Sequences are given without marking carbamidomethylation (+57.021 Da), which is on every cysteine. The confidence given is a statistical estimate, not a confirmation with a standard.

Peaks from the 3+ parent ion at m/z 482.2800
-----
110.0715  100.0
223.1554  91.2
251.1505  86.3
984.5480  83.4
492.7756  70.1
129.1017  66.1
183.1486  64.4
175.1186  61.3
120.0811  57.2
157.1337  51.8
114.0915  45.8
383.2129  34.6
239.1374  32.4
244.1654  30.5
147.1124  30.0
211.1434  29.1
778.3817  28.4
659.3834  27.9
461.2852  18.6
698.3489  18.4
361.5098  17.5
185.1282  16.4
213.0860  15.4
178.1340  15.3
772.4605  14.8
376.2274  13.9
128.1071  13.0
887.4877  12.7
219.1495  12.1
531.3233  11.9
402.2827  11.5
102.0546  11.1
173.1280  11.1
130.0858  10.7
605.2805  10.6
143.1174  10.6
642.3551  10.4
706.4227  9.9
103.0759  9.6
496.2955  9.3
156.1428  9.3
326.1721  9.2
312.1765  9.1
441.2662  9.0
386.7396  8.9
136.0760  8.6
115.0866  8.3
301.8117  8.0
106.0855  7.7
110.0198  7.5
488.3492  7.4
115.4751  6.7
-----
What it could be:
  HLPLPDLQEVKR, near certain
Mods: none | Formula: C65H109N19O18 | Monoisotopic mass: 1443.8198 Da | Error: -1.1 ppm | Intensity explained: 54% | Organism: Homo sapiens | Neutral mass: 1443.818 Da
Peak assignments: 175.1186 -> y1, 402.2827 -> y3, 531.3233 -> y4, 659.3834 -> y5, 772.4605 -> y6, 386.7396 -> y6 2+, 887.4877 -> y7, 984.5480 -> y8, 492.7756 -> y8 2+, 251.1505 -> b2, 461.2852 -> b4, 642.3551 -> y5-NH3, 223.1554 -> a2, 183.1486 -> int(LP-CO), 211.1434 -> int(LP), 213.0860 -> int(PD), 326.1721 -> int(LPD), 102.0546 -> immonium E, 110.0715 -> immonium H

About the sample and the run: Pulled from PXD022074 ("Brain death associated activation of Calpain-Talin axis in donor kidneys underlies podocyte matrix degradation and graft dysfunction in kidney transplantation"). The biological material was derived from Homo sapiens. Sample details: run type: fraction series; material: kidney cortex biopsy, pooled; fraction: gel slice 15. Proteolysis was carried out with trypsin. The instrument in this experiment was Q Exactive HF.